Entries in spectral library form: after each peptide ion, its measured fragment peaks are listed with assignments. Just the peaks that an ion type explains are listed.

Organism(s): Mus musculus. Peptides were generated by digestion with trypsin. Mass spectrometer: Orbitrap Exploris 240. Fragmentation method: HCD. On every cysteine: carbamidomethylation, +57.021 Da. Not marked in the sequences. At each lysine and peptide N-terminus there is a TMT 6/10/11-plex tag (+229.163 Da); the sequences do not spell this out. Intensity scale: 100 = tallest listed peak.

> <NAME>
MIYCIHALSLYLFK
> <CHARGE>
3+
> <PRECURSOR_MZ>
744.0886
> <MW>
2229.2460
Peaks
> (110.071, 100) "immonium H"
> (120.081, 46) "immonium F"
> (133.043, 17) "immonium C(cam)"
> (136.076, 33) "immonium Y"
> (181.108, 8) "HA-CO internal"
> (209.103, 7) "HA internal"
> (230.170, 52) "tag ion"
> (376.276, 44) "y(1)"
> (446.297, 8) "a(2)"
> (523.343, 19) "y(2)"
> (524.269, 47) "b(6)^2+"
> (559.788, 28) "b(7)^2+"
> (636.429, 16) "y(3)"
> (637.359, 10) "b(3)"
> (650.839, 14) "b(9)-H2O^2+"
> (651.342, 16) "b(9)-H2O^2+ isotope"
> (769.396, 13) "a(4)"
> (797.390, 33) "b(4)"
> (799.492, 22) "y(4)"
> (882.474, 8) "a(5)"
> (910.473, 29) "b(5)"
> (999.607, 11) "y(6)"
Certainty: 0.99

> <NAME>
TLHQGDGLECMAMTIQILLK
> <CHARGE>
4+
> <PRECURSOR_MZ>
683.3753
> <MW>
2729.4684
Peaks
> (110.071, 8) "immonium H"
> (133.043, 35) "immonium C(cam)"
> (214.155, 7) "IQ-CO internal"
> (230.170, 23) "tag ion"
> (242.150, 16) "IQ internal"
> (376.276, 72) "y(1)"
> (469.748, 13) "b(7)^2+"
> (489.360, 73) "y(2)"
> (526.289, 20) "b(8)^2+"
> (581.361, 11) "b(3)"
> (590.811, 35) "b(9)^2+"
> (602.444, 66) "y(3)"
> (670.826, 100) "b(10)^2+"
> (715.527, 30) "y(4)"
> (736.347, 48) "b(11)^2+"
> (771.865, 74) "b(12)^2+"
> (843.587, 16) "y(5)"
> (878.902, 23) "b(14)-H2O^2+"
> (879.406, 27) "b(14)-H2O^2+ isotope"
> (1180.617, 8) "b(9)"
Certainty: 0.99

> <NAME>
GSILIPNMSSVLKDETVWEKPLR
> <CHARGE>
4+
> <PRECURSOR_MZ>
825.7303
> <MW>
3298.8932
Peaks
> (175.119, 12) "y(1)"
> (184.108, 3) "PN-CO internal"
> (212.103, 23) "PN internal"
> (230.170, 17) "tag ion"
> (343.143, 5) "PNM internal"
> (368.229, 2) "y(3)-NH3"
> (371.760, 11) "y(4)^2+"
> (374.223, 8) "b(2)"
> (385.255, 9) "y(3)"
> (430.175, 3) "PNMS internal"
> (459.313, 8) "a(3)"
> (487.307, 44) "b(3)"
> (529.321, 4) "y(6)^2+"
> (572.396, 7) "a(4)"
> (600.391, 100) "b(4)"
> (629.379, 5) "y(8)^2+"
> (685.480, 8) "a(5)"
> (693.900, 13) "y(9)^2+"
> (713.475, 75) "b(5)"
> (742.513, 8) "y(4)"
> (749.102, 3) "y(15)^3+"
> (792.782, 2) "y(16)^3+"
> (821.226, 2) "prec-H2O^4+"
> (821.475, 10) "prec-NH3^4+"
> (821.725, 13) "prec-NH3^4+ isotope"
> (863.148, 27) "y(18)^3+"
> (871.556, 4) "y(5)"
> (924.570, 8) "b(7)"
> (930.042, 8) "y(11)^2+"
> (957.561, 4) "b(14)^2+"
> (986.585, 10) "y(12)^2+"
> (1036.120, 5) "y(13)^2+"
> (1042.591, 6) "b(22)^3+"
> (1057.634, 8) "y(6)"
> (1079.635, 10) "y(14)^2+"
> (1114.640, 3) "y(15)-NH3^2+"
> (1123.150, 18) "y(15)^2+"
> (1156.705, 3) "y(7)"
> (1188.670, 9) "y(16)^2+"
> (1229.670, 2) "b(10)"
> (1237.179, 3) "y(17)-NH3^2+"
> (1245.693, 8) "y(17)^2+"
> (1257.747, 4) "y(8)"
> (1285.212, 3) "y(18)-H2O^2+"
> (1285.708, 6) "y(18)-NH3^2+"
> (1294.219, 35) "y(18)^2+"
> (1386.794, 6) "y(9)"
> (1501.820, 6) "y(10)"
Certainty: 0.99